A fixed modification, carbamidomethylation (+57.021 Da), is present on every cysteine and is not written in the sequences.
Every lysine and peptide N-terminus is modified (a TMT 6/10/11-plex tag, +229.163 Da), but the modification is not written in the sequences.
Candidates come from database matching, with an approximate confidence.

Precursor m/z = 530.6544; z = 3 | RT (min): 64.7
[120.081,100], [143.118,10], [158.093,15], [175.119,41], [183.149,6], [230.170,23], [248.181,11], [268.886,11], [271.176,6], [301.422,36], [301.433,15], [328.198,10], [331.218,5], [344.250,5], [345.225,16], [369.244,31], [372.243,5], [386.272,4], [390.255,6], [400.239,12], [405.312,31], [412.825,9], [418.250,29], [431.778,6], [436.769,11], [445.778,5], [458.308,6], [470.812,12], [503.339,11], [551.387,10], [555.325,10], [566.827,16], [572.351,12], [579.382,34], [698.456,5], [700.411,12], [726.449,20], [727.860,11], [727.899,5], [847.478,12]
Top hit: RPLFFQNLGIR, 99%
Elemental formula: C72[13C]4H121N20[15N]O16
Precursor error: +0.6 ppm
Cleavages seen: 7 of 10
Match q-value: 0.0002
Species: Mus musculus
Residues whose order the peaks leave open: P2-F4, G9-I10
Marked peaks: [(175.119, "y1+"), (345.225, "y3+"), (458.308, "y4+"), (572.351, "y5+"), (700.411, "y6+"), (847.478, "y7+"), (386.272, "b1+"), (372.243, "b4++"), (445.778, "b5++"), (566.827, "b7++"), (158.093, "y1-NH3+"), (271.176, "y2-NH3+"), (328.198, "y3-NH3+"), (555.325, "y5-NH3+"), (579.382, "b3-NH3+"), (726.449, "b4-NH3+"), (436.769, "b5-H2O++"), (120.081, "immonium F"), (230.170, "whole tag")]

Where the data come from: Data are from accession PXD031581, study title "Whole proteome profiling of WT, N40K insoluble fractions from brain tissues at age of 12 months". The sample was prepared from Mus musculus. Sample conditions: run type: fraction series; material: hippocampus; time: 12 months of age; extract: RIPA-insoluble fraction (8 M urea, 2% SDS); tmt mix: wild type and N40K transgenic; fraction: 36. The protease used was trypsin. Tandem mass spectra were obtained on Q Exactive HF by means of HCD fragmentation.